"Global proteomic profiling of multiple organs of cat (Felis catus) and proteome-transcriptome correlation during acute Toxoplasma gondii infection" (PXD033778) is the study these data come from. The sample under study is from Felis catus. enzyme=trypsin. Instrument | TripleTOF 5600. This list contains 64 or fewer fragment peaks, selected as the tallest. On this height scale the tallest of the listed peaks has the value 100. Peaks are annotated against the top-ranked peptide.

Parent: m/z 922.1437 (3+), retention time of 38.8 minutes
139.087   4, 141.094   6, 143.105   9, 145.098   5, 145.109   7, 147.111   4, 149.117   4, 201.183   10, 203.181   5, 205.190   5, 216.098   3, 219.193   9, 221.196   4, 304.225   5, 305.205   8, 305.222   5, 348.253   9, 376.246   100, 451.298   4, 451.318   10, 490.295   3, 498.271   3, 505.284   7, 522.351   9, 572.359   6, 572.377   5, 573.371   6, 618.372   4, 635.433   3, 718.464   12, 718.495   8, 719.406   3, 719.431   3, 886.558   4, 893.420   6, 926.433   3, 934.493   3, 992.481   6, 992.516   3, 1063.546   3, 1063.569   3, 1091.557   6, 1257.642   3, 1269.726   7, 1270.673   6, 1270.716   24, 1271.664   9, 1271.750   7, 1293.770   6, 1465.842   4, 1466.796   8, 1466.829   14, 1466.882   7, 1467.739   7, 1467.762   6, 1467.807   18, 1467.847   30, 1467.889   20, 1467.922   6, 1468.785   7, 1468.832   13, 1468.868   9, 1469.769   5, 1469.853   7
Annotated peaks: 451.318: y1 | 522.351: y2 | 635.433: y3 | 376.246: b1 | 505.284: b2 | 618.372: b3 | 719.431: b4 | 934.493: b6 | 1063.569: b7 | 1468.785: y10-H2O | 1469.769: y10-NH3 | 348.253: a1
Candidate: [+304.2054]-AELTSQESQISTYEEELAK[+304.2054] - 90%
PTMs: an iTRAQ 8-plex tag on the N-terminus and an iTRAQ 8-plex tag on K19
Molecular formula: C105[13C]14H194N28[15N]2O44
Share of listed intensity explained: 30%
Cleavages seen: 9 of 18
Protein match: Epidermal growth factor receptor pathway substrate 15 (EPS15, A0ABI7Z131)
Residues: 468-486
Neutral mass: 2763.409 Da
Order not shown by the fragments: S5-Q6, S8-E16